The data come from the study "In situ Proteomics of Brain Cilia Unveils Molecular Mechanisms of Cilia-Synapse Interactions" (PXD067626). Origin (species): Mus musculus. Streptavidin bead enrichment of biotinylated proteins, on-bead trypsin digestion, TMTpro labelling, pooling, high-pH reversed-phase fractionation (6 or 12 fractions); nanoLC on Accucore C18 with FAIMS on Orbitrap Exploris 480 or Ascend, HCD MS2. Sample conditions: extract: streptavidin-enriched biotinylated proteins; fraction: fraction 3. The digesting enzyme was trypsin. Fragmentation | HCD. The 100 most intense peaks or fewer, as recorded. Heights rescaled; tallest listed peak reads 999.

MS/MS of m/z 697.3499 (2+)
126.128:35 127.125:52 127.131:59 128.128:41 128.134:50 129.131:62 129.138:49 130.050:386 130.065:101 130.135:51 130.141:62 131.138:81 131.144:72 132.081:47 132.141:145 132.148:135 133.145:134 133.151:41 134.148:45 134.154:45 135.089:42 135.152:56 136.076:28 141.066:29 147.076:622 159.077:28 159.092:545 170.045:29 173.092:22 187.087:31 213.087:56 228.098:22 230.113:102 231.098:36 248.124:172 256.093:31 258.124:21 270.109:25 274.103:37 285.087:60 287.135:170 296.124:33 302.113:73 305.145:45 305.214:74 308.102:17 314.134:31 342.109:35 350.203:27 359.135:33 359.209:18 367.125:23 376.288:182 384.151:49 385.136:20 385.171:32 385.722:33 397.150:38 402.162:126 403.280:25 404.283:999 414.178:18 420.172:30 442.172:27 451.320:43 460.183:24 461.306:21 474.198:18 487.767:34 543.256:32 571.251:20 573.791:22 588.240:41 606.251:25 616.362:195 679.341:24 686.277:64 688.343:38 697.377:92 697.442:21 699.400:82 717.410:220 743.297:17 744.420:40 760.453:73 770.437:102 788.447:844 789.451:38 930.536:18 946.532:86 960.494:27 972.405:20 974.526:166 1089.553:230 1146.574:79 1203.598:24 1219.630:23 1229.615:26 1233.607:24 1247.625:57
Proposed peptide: [TMTpro]-VPDTAWDGTQ
P(correct): 0.99
Other possibilities: none close
Formula: C55[13C]7H93N13[15N]2O21 | Calculated mass: 1392.6846 Da | Precursor mass error: +0.5 ppm | Intensity explained: 82% | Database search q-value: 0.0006 | From protein: Spectrin beta chain (Sptbn2, Q68FG2) | Location: 2118-2127 | Species: Mus musculus | Peptide ends: one end was not made by the enzyme
Peak identities: reporter 126.13 | reporter 127.13 | reporter 127.13 | reporter 128.13 | reporter 128.13 | reporter 129.13 | reporter 129.14 | reporter 130.14 | reporter 130.14 | reporter 131.14 | reporter 131.14 | reporter 132.14 | reporter 132.15 | reporter 133.15 | reporter 133.15 | reporter 134.15 | reporter 134.15 | reporter 135.15 | GT-H2O internal 141.07 | y1 147.08 | GT internal 159.08 | immonium W 159.09 | TA internal 173.09 | PD internal 213.09 | y2-H2O 230.11 | y2-NH3 231.10 | y2 248.12 | DGT-H2O internal 256.09 | AW internal 258.12 | DGT internal 274.10 | y3-H2O 287.14 | PDT-H2O internal 296.12 | WD internal 302.11 | y3 305.15 | intact tag 305.21 | PDT internal 314.13 | WDG internal 359.14 | a1 376.29 | PDTA internal 385.17 | y4-H2O 402.16 | b1 404.28 | y4 420.17 | WDGT internal 460.18 | DTAW internal 474.20 | PDTAW internal 571.25 | y5-H2O 588.24 | y5 606.25 | b3 616.36 | PDTAWD internal 686.28 | parent-H2O++ 688.34 | b4-H2O 699.40 | b4 717.41 | a5 760.45 | b5-H2O 770.44 | b5 788.45 | b5 iso1 789.45 | a6 946.53 | y9-H2O 972.41 | b6 974.53 | b7 1089.55 | b8 1146.57 | a9 1219.63 | b9-H2O 1229.62 | b9 1247.63